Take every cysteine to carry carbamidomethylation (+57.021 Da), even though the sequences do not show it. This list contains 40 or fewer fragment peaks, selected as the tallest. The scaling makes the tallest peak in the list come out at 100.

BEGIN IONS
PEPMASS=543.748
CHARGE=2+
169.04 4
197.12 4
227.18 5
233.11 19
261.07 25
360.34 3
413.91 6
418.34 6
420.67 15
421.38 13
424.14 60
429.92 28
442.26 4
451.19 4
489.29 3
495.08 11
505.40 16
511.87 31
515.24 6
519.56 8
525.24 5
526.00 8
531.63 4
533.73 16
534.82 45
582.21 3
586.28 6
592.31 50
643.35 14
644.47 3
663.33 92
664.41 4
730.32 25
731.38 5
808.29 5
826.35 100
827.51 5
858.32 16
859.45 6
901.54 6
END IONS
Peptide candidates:
1. M(ox)LYASSNER - 0.99
Monoisotopic mass: 1085.4812 Da
Explained intensity: 65%
Peaks accounted for:
826.35,y7
663.33,y6
424.14,b3
592.31,y5
534.82,precursor-H2O²⁺
261.07,b2
233.11,a2
505.40,y4
495.08,b4
413.91,y7²⁺
418.34,y3
827.51,y7 isotope
808.29,y7-H2O
664.41,y6 isotope
582.21,b5

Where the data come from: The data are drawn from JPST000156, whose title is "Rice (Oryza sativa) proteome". Organism: Oryza sativa. Enzyme used for proteolysis: trypsin. Which instrument? LTQ Orbitrap. Expect fragment mass errors of up to 0.5 m/z.